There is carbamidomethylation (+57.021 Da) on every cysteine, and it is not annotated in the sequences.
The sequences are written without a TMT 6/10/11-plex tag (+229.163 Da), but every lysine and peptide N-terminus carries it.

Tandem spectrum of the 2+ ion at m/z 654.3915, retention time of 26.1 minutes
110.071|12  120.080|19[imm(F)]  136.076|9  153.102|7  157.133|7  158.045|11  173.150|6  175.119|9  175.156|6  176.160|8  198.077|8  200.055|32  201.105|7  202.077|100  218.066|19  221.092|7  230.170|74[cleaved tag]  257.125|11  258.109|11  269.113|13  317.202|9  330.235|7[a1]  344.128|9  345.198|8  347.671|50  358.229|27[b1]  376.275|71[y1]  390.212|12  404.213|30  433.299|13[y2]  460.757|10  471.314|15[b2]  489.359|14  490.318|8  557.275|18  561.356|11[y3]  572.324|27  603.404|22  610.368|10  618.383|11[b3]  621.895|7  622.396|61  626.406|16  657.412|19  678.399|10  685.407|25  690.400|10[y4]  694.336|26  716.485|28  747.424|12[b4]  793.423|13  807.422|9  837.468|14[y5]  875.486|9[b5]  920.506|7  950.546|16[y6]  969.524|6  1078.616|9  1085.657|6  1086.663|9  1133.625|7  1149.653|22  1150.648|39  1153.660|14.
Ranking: {"QLFEQGK": 0.99}
Modified residues: only the fixed ones
Calculated monoisotopic mass: 1306.7651 Da
Precursor error: +2.6 ppm
Intensity explained: 27%
Precursor neutral mass: 1306.768 Da
Specificity: one end was not made by the enzyme

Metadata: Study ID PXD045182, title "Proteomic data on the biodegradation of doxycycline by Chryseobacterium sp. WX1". The sample is from Chryseobacterium sp. P567. Sample conditions: strain: WX1; material: cells; time: 24 h; medium: doxycycline degradation medium. The sample was digested using trypsin. The peptide ions were fragmented by HCD; the mass spectrometer was Orbitrap Exploris 480.